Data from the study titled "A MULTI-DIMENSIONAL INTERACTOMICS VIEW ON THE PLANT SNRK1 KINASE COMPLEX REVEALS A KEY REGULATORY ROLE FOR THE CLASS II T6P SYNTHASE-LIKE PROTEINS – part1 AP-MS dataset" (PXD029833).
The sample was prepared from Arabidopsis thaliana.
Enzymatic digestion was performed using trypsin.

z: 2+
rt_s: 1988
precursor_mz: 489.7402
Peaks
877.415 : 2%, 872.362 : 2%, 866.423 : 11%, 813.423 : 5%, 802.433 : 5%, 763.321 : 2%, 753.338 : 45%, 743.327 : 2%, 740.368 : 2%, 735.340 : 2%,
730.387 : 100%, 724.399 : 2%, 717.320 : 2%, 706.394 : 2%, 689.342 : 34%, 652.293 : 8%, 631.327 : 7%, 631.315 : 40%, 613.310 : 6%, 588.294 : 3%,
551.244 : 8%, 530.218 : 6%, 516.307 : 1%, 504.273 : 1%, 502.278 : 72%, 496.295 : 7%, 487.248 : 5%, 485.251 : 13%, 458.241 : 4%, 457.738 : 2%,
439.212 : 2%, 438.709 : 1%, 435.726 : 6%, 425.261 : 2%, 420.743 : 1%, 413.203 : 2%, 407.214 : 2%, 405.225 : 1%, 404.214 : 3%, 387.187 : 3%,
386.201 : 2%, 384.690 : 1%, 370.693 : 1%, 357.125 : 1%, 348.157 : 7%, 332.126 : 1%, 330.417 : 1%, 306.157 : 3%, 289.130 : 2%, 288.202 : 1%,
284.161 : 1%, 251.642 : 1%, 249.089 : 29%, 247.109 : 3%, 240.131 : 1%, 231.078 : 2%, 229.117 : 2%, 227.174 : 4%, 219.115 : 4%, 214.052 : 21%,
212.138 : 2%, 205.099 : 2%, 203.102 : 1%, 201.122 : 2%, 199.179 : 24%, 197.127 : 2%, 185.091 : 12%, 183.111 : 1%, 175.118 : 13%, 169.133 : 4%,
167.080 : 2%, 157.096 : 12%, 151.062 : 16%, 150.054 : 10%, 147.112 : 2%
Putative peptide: TM[Oxidation]VEPVMR (0.99)
PTMs: oxidation on M2; Calculated mass: 977.4674 Da; Share of listed intensity explained: 54%; Backbone bonds with an ion: 7 of 7; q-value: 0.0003; Order not fixed by the main ion series: none
Assignments: 169.133 internal PV-CO | 175.118 y1 | 185.091 b2-CH4SO | 197.127 internal PV | 201.122 internal VE-CO | 219.115 internal M[Oxidation]V-CO | 229.117 internal VE | 231.078 b2-H2O | 247.109 internal M[Oxidation]V | 249.089 b2 | 251.642 y4^2+ | 284.161 b3-CH4SO | 289.130 y2-NH3 | 306.157 y2 | 348.157 b3 | 405.225 y3 | 407.214 y7-CH4SO^2+ | 413.203 b4-CH4SO | 439.212 y7^2+ | 457.738 precursor-CH4SO^2+ | 485.251 y4-NH3 | 502.278 y4 | 613.310 y5-H2O | 631.315 y5 | 730.387 y6 | 813.423 y7-CH4SO | 877.415 y7
Further peaks fit a co-eluting peptide: LLTTM[Oxidation]QEK (2+), giving 147.112 y1 | 227.174 b2 | 404.214 y3 | 551.244 y4 | 652.293 y5 | 753.338 y6 | 866.423 y7